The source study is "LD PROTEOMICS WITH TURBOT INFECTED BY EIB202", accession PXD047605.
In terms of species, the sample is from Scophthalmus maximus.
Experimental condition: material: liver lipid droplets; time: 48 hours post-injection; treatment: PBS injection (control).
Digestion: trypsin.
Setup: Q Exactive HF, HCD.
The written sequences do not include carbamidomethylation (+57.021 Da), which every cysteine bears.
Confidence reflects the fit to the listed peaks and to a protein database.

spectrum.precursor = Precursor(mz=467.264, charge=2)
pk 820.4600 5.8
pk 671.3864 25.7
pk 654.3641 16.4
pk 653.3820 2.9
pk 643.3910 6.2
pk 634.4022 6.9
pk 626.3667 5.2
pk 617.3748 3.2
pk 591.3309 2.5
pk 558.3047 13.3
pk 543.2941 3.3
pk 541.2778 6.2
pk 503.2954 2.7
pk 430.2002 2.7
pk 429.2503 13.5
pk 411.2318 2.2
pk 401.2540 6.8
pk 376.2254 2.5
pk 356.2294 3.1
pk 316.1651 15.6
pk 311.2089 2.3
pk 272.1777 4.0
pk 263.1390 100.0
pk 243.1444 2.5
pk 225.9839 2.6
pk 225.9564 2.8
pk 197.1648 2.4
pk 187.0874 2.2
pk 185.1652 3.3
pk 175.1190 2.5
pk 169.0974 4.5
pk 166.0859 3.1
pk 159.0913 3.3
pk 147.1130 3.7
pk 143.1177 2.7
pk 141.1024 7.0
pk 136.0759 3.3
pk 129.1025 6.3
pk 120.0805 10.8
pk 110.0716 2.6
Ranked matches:
1. KNPAFLPF	98%
Modifications: none
Molecular formula: C47H68N10O10
Calculated mass: 932.5120 Da
Backbone bonds with an ion: 5 of 7
Neutral mass: 932.513 Da
Residues whose order the peaks leave open: K1-N2, P3-A4
Peaks accounted for:
120.08,immonium F
141.10,int. PA-CO
166.09,y1
169.10,int. PA
243.14,b2
263.14,y2
316.17,int. PAF
376.23,y3
411.23,b4
429.25,int. PAFL
541.28,b5-NH3
558.30,b5
643.39,a6
653.38,b6-H2O
654.36,b6-NH3
671.39,b6